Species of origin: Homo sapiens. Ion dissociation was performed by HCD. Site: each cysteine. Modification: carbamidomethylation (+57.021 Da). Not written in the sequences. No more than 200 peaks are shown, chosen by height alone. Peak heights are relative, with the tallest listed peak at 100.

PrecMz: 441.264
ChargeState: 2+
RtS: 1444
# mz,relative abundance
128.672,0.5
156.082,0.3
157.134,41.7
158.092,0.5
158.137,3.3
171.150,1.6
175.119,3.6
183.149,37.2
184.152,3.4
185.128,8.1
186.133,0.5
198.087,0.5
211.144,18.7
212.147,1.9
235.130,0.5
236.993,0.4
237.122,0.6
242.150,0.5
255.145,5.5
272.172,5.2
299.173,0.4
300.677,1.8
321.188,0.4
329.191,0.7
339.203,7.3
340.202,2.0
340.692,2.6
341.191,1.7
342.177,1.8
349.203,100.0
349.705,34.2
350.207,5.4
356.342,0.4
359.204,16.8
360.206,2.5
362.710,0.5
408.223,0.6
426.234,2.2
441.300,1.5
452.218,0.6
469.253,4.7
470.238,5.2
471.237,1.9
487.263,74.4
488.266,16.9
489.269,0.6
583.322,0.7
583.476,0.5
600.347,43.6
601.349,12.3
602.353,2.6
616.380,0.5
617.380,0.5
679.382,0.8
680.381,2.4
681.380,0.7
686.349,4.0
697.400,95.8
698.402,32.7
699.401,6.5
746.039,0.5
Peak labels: y_1 +R 175.119; y_2 +P 272.172; y_3 +S 359.204; y_4 +Q 487.263; y_5 +L 600.347; y_5²⁺ 300.677; y_6 +P 697.400; y_6²⁺ 349.203; b_2 +AI 185.128; y_1-NH3 158.092; y_2-NH3 255.145; y_3-H2O 341.191; y_3-NH3 342.177; y_4-H2O 469.253; y_4-NH3 470.238; y_4-H2O²⁺ 235.130; y_5-NH3 583.322; y_6-H2O 679.382; y_6-H2O²⁺ 340.202; y_6-NH3²⁺ 340.692; a_2 157.134; int. IP-CO 183.149; int. IP 211.144; int. LQ 242.150; int. PLQ 339.203; int. PLQS 426.234; a_2 M+1 158.137; int. IP-CO M+1 184.152; b_2 M+1 186.133; int. IP M+1 212.147; y_6²⁺ M+1 349.705; y_6²⁺ M+2 350.207; y_3 M+1 360.206; y_4-NH3 M+1 471.237; y_4 M+1 488.266; y_4 M+2 489.269; y_5 M+1 601.349; y_5 M+2 602.353; y_6 M+1 698.402; y_6 M+2 699.401
Potential peptides: {"AIPLQSPR": 0.99}
Modifications: none; Backbone bonds with an ion: 6 of 7; From protein: Microtubule-associated tumor suppressor 1 (MTUS1, Q9ULD2); Location: 1250-1257; Measured neutral mass: 880.513 Da